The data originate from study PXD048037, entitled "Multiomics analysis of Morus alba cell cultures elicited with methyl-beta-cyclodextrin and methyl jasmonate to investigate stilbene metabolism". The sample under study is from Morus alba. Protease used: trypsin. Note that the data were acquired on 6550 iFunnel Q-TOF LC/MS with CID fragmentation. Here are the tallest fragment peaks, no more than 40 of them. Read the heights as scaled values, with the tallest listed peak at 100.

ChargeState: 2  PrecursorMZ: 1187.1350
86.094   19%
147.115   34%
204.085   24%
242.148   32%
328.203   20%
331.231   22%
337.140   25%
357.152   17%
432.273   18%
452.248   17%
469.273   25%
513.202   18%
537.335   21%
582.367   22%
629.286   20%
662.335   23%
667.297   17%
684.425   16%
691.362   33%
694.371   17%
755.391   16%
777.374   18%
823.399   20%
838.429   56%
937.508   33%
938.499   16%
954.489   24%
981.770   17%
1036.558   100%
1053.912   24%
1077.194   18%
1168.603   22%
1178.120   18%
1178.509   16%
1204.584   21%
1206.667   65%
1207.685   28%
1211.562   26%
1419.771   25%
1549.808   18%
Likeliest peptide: GIALNLENENVGIVVFGSDTAIK
Estimated probability: 0.99
Monoisotopic mass: 2372.2587 Da; Intensity explained: 55%; Bonds covered: 12 of 22
Explained peaks: {"y10": 1036.558, "y12": 1206.667, "y8": 838.429, "y1": 147.115, "y9": 937.508, "y7": 691.362, "b3": 242.148, "b5": 469.273, "y14": 1419.771, "b9": 954.489, "y3": 331.231, "b6": 582.367, "imm. L/I": 86.094, "precursor-H2O^2": 1178.120, "y4": 432.273, "b5-NH3": 452.248, "b7-NH3": 694.371}